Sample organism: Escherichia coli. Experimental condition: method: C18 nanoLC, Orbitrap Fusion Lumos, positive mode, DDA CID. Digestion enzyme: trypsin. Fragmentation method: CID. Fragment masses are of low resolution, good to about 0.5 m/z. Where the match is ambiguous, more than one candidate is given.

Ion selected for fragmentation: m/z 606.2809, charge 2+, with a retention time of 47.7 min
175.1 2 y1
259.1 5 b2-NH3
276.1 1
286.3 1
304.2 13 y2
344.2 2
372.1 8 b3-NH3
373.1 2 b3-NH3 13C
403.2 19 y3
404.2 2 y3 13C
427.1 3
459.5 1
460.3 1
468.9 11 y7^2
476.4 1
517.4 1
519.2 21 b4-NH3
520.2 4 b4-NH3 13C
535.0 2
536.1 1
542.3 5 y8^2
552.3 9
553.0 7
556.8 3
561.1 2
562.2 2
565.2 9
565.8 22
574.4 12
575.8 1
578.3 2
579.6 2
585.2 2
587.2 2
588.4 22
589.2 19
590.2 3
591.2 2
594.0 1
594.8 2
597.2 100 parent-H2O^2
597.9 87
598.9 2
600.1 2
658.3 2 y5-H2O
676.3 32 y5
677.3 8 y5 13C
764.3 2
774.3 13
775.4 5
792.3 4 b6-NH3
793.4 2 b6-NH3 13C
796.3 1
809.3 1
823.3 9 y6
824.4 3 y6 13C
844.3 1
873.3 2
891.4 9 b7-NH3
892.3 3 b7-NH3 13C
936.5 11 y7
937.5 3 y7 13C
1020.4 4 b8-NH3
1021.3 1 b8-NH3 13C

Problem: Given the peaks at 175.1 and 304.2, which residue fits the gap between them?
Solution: A residue mass of 129.0, that of glutamate (E), matches the observed gap of 129.1.

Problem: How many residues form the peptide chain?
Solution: Its length is 9 residues.

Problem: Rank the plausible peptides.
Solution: QM(+15.99)LM(+15.99)SWVER (confidence 99%)

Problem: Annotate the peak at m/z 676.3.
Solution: Ion: y5. m/z: 676.3. Corresponds to the last 5 residues (SWVER), charge 1+.

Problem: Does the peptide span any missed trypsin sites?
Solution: No, none.